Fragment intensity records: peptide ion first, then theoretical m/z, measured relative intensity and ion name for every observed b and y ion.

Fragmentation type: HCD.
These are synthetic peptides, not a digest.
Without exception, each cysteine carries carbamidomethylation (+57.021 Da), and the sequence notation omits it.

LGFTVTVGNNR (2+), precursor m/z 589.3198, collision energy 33
171.113 5 b2
175.119 6 y1
289.162 2 y2
318.181 7 b3
330.675 1 y6^2
380.209 1 y7^2
403.205 3 y3
419.229 6 b4
460.226 36 y4
518.297 1 b5
559.295 25 y5
660.342 100 y6
759.411 46 y7
860.458 41 y8
1007.527 6 y9
1064.548 17 y10

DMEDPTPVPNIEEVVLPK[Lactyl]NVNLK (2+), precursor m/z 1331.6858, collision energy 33
147.113 3 y1
247.075 10 b2
260.197 2 y2
374.240 9 y3
376.117 5 b3
473.308 5 y4
491.144 11 b4
587.351 12 y5
588.197 8 b5
689.245 8 b6
786.297 2 b7
787.467 3 y6
884.520 100 y7
885.366 14 b8
889.507 5 y15^2
997.604 28 y8
1086.617 1 y19^2
1096.672 14 y9
1195.741 8 y10
1209.546 1 b11
1324.783 5 y11
1453.826 9 y12
1566.910 3 y13
1778.006 19 y15
1974.127 2 y17

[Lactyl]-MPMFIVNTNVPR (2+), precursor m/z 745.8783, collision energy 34
175.119 38 y1
272.172 81 y2
371.240 7 y3
485.283 10 y4
586.331 14 y5
700.374 52 y6
799.442 100 y7
912.526 69 y8
1059.595 31 y9

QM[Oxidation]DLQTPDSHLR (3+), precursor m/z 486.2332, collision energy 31
213.135 4 y3^2
256.651 15 y4^2
276.101 4 b2
288.203 10 y2
362.690 79 y6^2
391.128 3 b3
413.214 13 y7^2
425.262 5 y3
504.212 16 b4
512.294 41 y4
533.786 2 y9^2
591.299 2 y10^2
627.321 21 y5
632.271 14 b5
664.817 1 y11^2
724.374 100 y6
825.421 18 y7
953.480 3 y8
1066.564 2 y9

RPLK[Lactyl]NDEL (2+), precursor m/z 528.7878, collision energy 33
132.102 30 y1
254.161 25 b2
261.145 2 y2
284.184 5 b4^2
341.206 5 b5^2
367.245 40 b3
398.719 23 b6^2
463.241 3 b7^2
490.214 1 y4
567.361 53 b4
681.404 34 b5
796.431 100 b6
925.474 73 b7

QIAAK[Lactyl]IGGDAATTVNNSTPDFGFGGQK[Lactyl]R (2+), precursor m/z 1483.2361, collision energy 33
175.119 18 y1
242.150 11 b2
313.187 16 b3
384.224 17 b4
584.340 20 b5
821.426 29 y7
968.495 66 y8
1180.575 100 y10
1281.622 20 y11
1368.654 21 y12
1596.740 20 y14
1695.808 19 y15

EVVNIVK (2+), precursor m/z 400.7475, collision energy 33
147.113 96 y1
229.118 67 b2
246.181 100 y2
286.692 2 y5^2
328.187 3 b3
359.265 30 y3
473.308 84 y4
572.377 81 y5
671.445 5 y6

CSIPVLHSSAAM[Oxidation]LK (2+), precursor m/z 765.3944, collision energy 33
147.113 52 y1
260.197 35 y2
430.718 17 y8^2
478.269 35 y4
487.260 26 y9^2
585.321 100 y11^2
636.339 11 y6
641.863 10 y12^2
723.371 43 y7
860.429 67 y8
973.514 27 y9
1169.635 95 y11

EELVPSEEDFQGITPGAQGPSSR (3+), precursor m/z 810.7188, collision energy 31
175.119 41 y1
259.092 37 b2
262.151 2 y2
316.162 4 y6^2
349.183 1 y3
372.177 59 b3
380.191 4 y8^2
428.717 23 y9^2
446.236 5 y4
471.245 26 b4
479.241 14 y10^2
503.257 8 y5
631.316 12 y6
702.353 4 y7
759.371 13 y15^2
759.374 13 y8
823.892 1 y16^2
856.427 100 y9
957.475 27 y10
980.456 3 y19^2
1070.559 3 y11
1127.580 17 y12
1175.510 2 b10
1255.639 9 y13
1360.590 17 b12
1517.734 1 y15